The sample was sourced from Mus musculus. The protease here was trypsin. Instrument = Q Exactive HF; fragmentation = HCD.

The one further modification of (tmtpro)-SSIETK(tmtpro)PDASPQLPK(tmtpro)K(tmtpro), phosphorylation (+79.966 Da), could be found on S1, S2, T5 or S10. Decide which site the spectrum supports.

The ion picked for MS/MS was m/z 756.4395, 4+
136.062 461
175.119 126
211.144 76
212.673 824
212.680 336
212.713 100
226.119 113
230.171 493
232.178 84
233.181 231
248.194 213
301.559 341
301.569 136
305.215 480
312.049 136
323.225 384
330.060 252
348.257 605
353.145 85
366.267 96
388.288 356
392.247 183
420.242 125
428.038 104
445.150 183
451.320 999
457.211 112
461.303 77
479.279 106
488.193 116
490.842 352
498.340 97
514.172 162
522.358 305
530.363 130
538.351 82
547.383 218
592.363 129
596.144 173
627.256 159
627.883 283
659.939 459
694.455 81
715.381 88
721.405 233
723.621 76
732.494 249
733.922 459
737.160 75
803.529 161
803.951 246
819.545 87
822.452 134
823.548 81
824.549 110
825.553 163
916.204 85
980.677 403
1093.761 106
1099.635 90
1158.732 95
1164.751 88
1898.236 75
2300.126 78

Localized to S10: (tmtpro)-SSIETK(tmtpro)PDAS(ph)PQLPK(tmtpro)K(tmtpro). Take b(6)++ at 627.883, b(8)++ at 733.922 and b(5) at 822.452: this evidence fits S10 and not T5. Evidence: b(6)++ at 627.883, b(4) at 721.405 and b(8)++ at 733.922. Fits S10. Does not fit S2. The evidence from b(6)++ at 627.883, b(4) at 721.405 and b(8)++ at 733.922 fits S10 and not S1.

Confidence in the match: confident
Peak assignments:
tag ion 305.215
b(1) 392.247
y(1) 451.320
b(2) 479.279
y(3)++ 490.842
y(4)++ 547.383
b(3) 592.363
b(6)++ 627.883
y(6)++ 659.939
y(7)-H3PO4++ 694.455
b(4) 721.405
b(8)++ 733.922
b(10)-H3PO4++ 803.951
b(5) 822.452
y(3) 980.677
y(4) 1093.761